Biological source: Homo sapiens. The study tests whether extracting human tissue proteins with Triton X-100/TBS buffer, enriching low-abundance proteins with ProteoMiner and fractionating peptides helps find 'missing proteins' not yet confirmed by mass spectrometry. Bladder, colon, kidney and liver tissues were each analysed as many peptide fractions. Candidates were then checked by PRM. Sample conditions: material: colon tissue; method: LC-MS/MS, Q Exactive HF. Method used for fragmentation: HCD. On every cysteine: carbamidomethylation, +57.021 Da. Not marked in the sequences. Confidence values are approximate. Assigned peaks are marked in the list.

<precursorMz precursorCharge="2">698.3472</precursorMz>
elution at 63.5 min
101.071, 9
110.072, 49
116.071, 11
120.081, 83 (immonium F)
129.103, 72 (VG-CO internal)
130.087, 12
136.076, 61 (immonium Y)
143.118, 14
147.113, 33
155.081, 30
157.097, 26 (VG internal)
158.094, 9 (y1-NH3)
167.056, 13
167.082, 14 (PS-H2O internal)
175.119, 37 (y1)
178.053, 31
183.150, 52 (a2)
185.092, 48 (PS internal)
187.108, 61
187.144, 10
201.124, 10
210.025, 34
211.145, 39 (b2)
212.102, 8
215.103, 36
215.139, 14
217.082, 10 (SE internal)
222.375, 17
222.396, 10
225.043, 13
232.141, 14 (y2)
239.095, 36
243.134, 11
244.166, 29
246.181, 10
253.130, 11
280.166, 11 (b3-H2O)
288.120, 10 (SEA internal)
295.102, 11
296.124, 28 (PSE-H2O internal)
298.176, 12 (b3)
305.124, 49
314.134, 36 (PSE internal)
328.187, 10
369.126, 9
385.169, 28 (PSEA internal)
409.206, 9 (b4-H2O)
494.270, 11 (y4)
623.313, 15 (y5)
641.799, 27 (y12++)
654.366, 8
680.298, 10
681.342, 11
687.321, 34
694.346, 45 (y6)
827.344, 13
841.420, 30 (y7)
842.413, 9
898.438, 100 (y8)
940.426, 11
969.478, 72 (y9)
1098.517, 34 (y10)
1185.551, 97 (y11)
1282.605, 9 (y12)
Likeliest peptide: LPSEAGFAEYVGR
ID confidence: high
Calculated mass: 1394.6830 Da
Mass error: -2.3 ppm
Share of listed intensity explained: 60%
From protein: Thiosulfate sulfurtransferase (TST, Q16762)
Species: Homo sapiens
Neutral mass: 1394.680 Da